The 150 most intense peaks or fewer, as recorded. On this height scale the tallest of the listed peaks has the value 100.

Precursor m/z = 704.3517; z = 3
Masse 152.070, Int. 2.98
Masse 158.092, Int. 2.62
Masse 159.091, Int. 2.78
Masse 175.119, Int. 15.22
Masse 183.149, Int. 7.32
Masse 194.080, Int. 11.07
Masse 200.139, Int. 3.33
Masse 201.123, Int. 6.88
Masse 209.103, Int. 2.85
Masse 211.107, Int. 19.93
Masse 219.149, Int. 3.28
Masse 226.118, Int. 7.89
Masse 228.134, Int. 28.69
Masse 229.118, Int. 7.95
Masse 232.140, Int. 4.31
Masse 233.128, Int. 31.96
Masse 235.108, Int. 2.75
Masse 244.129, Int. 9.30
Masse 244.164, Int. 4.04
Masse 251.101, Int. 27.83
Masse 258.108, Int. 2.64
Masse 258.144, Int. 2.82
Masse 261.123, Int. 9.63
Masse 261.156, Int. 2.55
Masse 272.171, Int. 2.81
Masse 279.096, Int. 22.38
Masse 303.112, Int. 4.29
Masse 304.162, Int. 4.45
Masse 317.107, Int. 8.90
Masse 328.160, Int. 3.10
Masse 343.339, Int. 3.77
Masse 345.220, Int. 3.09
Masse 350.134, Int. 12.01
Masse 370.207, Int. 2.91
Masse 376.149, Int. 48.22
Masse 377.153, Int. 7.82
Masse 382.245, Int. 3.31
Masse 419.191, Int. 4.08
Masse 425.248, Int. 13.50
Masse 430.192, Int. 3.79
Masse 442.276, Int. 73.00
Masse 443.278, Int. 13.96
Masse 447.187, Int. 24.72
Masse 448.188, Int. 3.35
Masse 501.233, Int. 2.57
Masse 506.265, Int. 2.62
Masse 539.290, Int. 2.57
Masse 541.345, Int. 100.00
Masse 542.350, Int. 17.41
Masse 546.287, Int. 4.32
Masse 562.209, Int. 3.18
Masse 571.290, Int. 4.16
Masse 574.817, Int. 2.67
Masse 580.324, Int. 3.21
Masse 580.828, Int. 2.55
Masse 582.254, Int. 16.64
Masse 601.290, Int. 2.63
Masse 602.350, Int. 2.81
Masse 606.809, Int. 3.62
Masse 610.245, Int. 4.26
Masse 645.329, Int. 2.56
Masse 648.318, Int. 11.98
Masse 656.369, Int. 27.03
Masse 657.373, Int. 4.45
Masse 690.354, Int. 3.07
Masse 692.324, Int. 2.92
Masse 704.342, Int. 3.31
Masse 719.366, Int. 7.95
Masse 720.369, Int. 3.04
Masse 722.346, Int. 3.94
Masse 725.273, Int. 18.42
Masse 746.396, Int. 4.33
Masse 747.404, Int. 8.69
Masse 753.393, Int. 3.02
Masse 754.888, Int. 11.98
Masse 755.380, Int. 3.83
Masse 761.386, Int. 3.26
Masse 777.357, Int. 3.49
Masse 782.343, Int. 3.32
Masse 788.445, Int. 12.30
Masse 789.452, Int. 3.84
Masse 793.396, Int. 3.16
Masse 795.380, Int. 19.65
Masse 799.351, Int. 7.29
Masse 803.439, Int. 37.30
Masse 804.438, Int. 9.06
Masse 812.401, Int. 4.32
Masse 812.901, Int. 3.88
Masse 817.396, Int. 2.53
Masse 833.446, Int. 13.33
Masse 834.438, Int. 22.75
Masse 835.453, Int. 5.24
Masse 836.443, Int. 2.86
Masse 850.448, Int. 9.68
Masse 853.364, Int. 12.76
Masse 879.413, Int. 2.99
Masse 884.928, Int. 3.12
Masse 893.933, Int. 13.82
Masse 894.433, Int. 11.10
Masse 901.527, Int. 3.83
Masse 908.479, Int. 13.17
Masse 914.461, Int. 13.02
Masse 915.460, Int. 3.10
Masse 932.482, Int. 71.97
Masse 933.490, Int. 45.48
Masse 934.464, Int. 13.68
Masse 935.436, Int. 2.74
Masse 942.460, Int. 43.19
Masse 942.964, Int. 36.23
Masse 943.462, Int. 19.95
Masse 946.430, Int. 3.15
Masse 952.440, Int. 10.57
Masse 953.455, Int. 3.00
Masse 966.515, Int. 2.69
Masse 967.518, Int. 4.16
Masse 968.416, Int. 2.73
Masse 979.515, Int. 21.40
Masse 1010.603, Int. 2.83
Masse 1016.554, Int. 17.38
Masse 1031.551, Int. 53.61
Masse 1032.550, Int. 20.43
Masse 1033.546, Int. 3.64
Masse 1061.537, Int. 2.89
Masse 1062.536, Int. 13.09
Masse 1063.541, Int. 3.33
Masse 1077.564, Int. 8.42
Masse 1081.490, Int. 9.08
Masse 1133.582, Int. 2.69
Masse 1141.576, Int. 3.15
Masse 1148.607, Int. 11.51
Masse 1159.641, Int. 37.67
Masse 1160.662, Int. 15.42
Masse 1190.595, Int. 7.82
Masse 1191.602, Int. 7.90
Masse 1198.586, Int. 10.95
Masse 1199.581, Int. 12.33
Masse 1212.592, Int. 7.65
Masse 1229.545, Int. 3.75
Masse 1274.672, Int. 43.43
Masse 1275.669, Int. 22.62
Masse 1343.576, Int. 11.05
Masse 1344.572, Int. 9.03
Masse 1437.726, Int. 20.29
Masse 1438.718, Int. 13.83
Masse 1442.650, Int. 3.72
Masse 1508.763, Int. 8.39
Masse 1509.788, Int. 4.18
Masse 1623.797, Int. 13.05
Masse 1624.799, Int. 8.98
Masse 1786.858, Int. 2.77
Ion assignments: 175.119 (y1); 232.140 (y2); 345.220 (y3); 442.276 (y4); 541.345 (y5); 656.369 (y6); 803.439 (y7); 932.482 (y8); 1031.551 (y9); 1159.641 (y10); 580.324 (y10^2+); 1274.672 (y11); 1437.726 (y12); 719.366 (y12^2+); 1508.763 (y13); 754.888 (y13^2+); 1623.797 (y14); 812.401 (y14^2+); 1786.858 (y15); 893.933 (y15^2+); 942.460 (y16^2+); 228.134 (b2); 158.092 (y1-NH3); 425.248 (y4-NH3); 884.928 (y15-H2O^2+); 211.107 (b2-NH3); 200.139 (a2); 201.123 (internal-VE-CO); 226.118 (internal-QP); 229.118 (internal-VE); 233.128 (internal-PY-CO); 235.108 (internal-AY); 244.129 (internal-DK); 251.101 (internal-YD-CO); 261.123 (internal-PY); 279.096 (internal-YD); 350.134 (internal-YDA); 376.149 (internal-PYD); 447.187 (internal-PYDA); 610.245 (internal-PYDAY); 725.273 (internal-PYDAYD); 377.153 (internal-PYD isotope); 443.278 (y4 isotope); 448.188 (internal-PYDA isotope); 542.350 (y5 isotope); 580.828 (y10^2+ isotope); 657.373 (y6 isotope); 804.438 (y7 isotope); 812.901 (y14^2+ isotope); 894.433 (y15^2+ isotope); 933.490 (y8 isotope); 942.964 (y16^2+ isotope); 943.462 (y16^2+ 2nd isotope); 1032.550 (y9 isotope); 1033.546 (y9 2nd isotope); 1275.669 (y11 isotope); 1438.718 (y12 isotope); 1624.799 (y14 isotope)
Peptide call: VQPYDAYDKVEFDVPIGR
Estimated probability: 99%
Modified residues: none; Formula: C97H143N23O30; Calculated monoisotopic mass: 2110.0371 Da; Precursor mass error: -1.8 ppm; Share of listed intensity explained: 67%; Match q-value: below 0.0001; Neutral mass: 2110.033 Da

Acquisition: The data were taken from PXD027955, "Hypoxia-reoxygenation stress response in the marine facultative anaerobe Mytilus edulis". The sample was obtained from Mytilus edulis. Experimental condition: material: digestive gland mitochondria; extract: phosphoprotein enrichment; treatment: hypoxia-reoxygenation (10 min anoxia, 15 min reoxygenation). The digesting enzyme was trypsin. Note that the instrument was Q Exactive.